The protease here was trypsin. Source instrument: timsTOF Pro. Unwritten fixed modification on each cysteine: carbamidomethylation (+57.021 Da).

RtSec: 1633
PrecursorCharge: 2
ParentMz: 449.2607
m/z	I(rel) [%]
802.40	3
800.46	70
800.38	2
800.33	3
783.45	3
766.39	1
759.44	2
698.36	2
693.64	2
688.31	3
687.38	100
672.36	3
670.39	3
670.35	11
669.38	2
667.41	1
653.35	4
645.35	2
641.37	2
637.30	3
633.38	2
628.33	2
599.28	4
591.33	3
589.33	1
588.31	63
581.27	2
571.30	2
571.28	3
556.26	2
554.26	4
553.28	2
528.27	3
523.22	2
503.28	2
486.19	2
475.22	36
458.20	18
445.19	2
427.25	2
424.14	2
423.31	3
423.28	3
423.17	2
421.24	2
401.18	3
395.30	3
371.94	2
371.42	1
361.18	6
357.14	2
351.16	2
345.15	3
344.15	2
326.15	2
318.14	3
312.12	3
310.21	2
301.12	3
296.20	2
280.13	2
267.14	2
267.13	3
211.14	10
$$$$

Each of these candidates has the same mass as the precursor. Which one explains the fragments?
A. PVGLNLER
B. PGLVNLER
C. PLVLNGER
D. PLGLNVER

(C)
Looking at matched b and y ions, we get 1 for A, 1 for B, 7 for C and 3 for D.

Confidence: high, 99%
Interpreted peaks: b(2) = 211.14, b(3) = 310.21, y(3)-NH3 = 344.15, y(3) = 361.18, y(4)-NH3 = 458.20, y(4) = 475.22, y(5)-NH3 = 571.28, y(5) = 588.31, y(6)-H2O = 669.38, y(6)-NH3 = 670.35, y(6) = 687.38, y(7)-NH3 = 783.45, y(7) = 800.46